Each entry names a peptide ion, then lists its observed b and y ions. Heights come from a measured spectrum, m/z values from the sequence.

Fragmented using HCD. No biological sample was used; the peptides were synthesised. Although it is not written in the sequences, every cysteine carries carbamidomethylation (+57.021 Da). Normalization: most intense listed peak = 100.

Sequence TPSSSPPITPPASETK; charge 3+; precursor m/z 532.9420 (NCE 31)
147.1128=9% [y1]
199.1077=25% [b2]
248.1605=29% [y2]
286.1397=4% [b3]
316.6661=11% [y6(2+)]
365.1925=67% [y7(2+)]
373.1718=14% [b4]
377.2031=2% [y3]
415.7163=3% [y8(2+)]
464.2351=9% [y4]
535.2722=11% [y5]
557.2566=17% [b6]
569.3112=3% [y11(2+)]
632.3250=88% [y6]
729.3777=100% [y7]
767.3934=13% [b8]
830.4254=27% [y8]
868.4411=4% [b9]
943.5095=3% [y9]
1040.5623=2% [y10]

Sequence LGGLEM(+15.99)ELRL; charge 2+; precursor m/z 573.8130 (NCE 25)
132.1019=6% [y1]
171.1128=77% [b2]
228.1343=36% [b3]
288.2030=38% [y2]
341.2183=22% [b4]
401.2871=16% [y3]
403.7075=13% [y6(2+)]
460.2495=14% [y7(2+)]
470.2609=13% [b5]
488.7602=100% [y8(2+)]
508.2657=72% [b9(2+)]
517.2710=49% [y9(2+)]
530.3297=27% [y4]
677.3651=51% [y5]
746.3389=10% [b7]
806.4077=91% [y6]
859.4230=9% [b8]
919.4918=10% [y7]
976.5132=76% [y8]
1015.5241=6% [b9]
1033.5347=53% [y9]

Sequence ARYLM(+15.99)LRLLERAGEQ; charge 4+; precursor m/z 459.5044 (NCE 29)
147.0764=7% [y1]
228.1455=4% [b2]
307.5093=1% [b7(3+)]
326.1678=2% [b5(2+)]
391.2088=7% [b3]
460.7604=6% [b7(2+)]
477.9466=9% [b11(3+)]
501.6256=2% [b12(3+)]
504.2929=7% [b4]
517.3024=6% [b8(2+)]
520.6328=24% [b13(3+)]
563.6470=100% [b14(3+)]
573.8444=4% [b9(2+)]
592.8409=1% [y10(2+)]
638.3657=1% [b10(2+)]

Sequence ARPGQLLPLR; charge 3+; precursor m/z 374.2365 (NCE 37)
175.1190=53% [y1]
193.1315=8% [y3(2+)]
228.1455=17% [b2]
255.6428=6% [b5(2+)]
288.2030=12% [y2]
312.1848=3% [b6(2+)]
382.2197=11% [b4]
385.2558=100% [y3]
498.3398=15% [y4]
510.2783=63% [b5]
611.4239=5% [y5]
623.3624=22% [b6]

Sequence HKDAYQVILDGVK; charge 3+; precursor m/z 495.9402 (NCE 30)
147.1128=17% [y1]
246.1812=3% [y2]
266.1612=6% [b2]
303.2027=42% [y3]
308.1479=11% [b5(2+)]
322.7025=7% [y6(2+)]
372.1772=17% [b6(2+)]
372.2367=1% [y7(2+)]
381.1881=1% [b3]
418.2296=33% [y4]
421.7114=24% [b7(2+)]
452.2252=7% [b4]
478.2534=5% [b8(2+)]
531.3137=77% [y5]
592.3090=1% [b10(2+)]
615.2885=13% [b5]
644.3978=100% [y6]
674.8772=2% [y12(2+)]
743.3471=21% [b6]
743.4662=65% [y7]
842.4155=15% [b7]
871.5247=9% [y8]
955.4996=3% [b8]

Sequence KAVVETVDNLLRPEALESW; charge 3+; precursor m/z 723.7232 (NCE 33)
200.1394=7% [b2]
205.0972=100% [y1]
292.1292=97% [y2]
299.2078=17% [b3]
398.2762=14% [b4]
421.1718=2% [y3]
527.3188=7% [b5]
628.3665=4% [b6]
669.8906=7% [b12(2+)]
727.4349=3% [b7]
782.9383=6% [b14(2+)]
818.4568=17% [b15(2+)]
842.4618=4% [b8]
874.9989=12% [b16(2+)]
939.5202=16% [b17(2+)]
956.5048=3% [b9]
983.0362=6% [b18(2+)]
987.4894=1% [y8]
1069.5887=2% [b10]

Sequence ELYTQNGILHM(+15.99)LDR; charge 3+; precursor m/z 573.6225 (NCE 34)
175.1190=88% [y1]
202.1186=5% [y3(2+)]
243.1339=65% [b2]
290.1459=19% [y2]
344.1658=48% [y5(2+)]
400.7078=35% [y6(2+)]
403.2299=35% [y3]
406.1973=5% [b3]
457.2498=11% [y7(2+)]
485.7606=41% [y8(2+)]
542.7820=76% [y9(2+)]
550.2654=52% [y4]
606.8113=33% [y10(2+)]
657.3351=100% [y11(2+)]
687.3243=93% [y5]
738.8668=40% [y12(2+)]
795.4089=2% [y13(2+)]
800.4083=83% [y6]
913.4924=10% [y7]
970.5139=25% [y8]
1084.5568=33% [y9]
1212.6154=6% [y10]

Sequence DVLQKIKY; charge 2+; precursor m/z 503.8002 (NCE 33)
182.0812=44% [y1]
215.1026=100% [b2]
310.1761=59% [y2]
328.1867=21% [b3]
340.2105=3% [y5(2+)]
396.7525=50% [y6(2+)]
413.2633=1% [b7(2+)]
423.2602=14% [y3]
446.2867=10% [y7(2+)]
456.2453=11% [b4]
551.3552=47% [y4]
584.3402=5% [b5]
679.4138=51% [y5]
697.4243=32% [b6]
792.4978=76% [y6]
825.5193=3% [b7]

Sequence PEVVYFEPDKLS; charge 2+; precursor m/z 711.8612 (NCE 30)
219.1339=8% [y2]
227.1026=99% [b2]
326.1711=100% [b3]
347.2289=9% [y3]
425.2395=38% [b4]
462.2558=2% [y4]
559.3086=50% [y5]
588.3028=16% [b5]
659.3399=3% [b11(2+)]
688.3512=9% [y6]
735.3712=11% [b6]
835.4196=18% [y7]
864.4138=16% [b7]
998.4829=32% [y8]
1076.4935=4% [b9]
1097.5514=19% [y9]
1196.6198=18% [y10]
1204.5885=4% [b10]
1325.6624=5% [y11]